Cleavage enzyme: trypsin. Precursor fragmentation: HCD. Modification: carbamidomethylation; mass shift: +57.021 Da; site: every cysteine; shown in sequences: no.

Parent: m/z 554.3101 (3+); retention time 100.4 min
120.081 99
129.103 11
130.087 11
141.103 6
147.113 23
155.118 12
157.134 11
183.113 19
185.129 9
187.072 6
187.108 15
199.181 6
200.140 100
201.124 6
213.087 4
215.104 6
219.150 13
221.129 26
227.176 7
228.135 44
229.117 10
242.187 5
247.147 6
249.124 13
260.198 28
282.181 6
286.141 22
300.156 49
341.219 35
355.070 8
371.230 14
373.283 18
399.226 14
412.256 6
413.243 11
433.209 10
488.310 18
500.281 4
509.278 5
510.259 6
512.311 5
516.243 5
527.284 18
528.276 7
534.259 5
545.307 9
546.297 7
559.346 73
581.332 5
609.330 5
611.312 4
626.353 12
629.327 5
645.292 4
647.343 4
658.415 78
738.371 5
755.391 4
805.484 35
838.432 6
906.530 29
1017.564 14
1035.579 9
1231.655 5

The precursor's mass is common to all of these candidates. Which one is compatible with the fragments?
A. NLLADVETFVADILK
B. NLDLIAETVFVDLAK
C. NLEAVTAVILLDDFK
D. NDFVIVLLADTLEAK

The answer is A, NLLADVETFVADILK. The counts of b and y ions that match are 15 for A, 2 for B, 3 for C and 1 for D.

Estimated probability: 0.99
Annotated peaks: 120.081 [imm. F]; 129.103 [y1-18]; 130.087 [y1-17]; 147.113 [y1]; 157.134 [int(LA-28)]; 185.129 [int(LA)]; 187.072 [int(AD)]; 187.108 [int(DV-28)]; 199.181 [int(LL-28)]; 200.140 [a2]; 201.124 [int(VE-28)]; 215.104 [int(DV)]; 219.150 [int(FV-28)]; 221.129 [int(TF-28)]; 227.176 [int(LL)]; 228.135 [b2]; 229.117 [int(VE)]; 242.187 [y2-18]; 247.147 [int(FV)]; 249.124 [int(TF)]; 260.198 [y2]; 286.141 [int(ADV)]; 300.156 [int(LAD)]; 341.219 [b3]; 373.283 [y3]; 399.226 [int(LADV)]; 412.256 [b4]; 413.243 [int(LLAD)]; 433.209 [int(FVAD)]; 488.310 [y4]; 509.278 [b5-18]; 510.259 [b5-17]; 527.284 [b5]; 559.346 [y5]; 609.330 [b6-17]; 626.353 [b6]; 658.415 [y6]; 738.371 [b7-17]; 755.391 [b7]; 805.484 [y7]; 838.432 [b8-18]; 906.530 [y8]; 1017.564 [y9-18]; 1035.579 [y9]; 1231.655 [y11-18]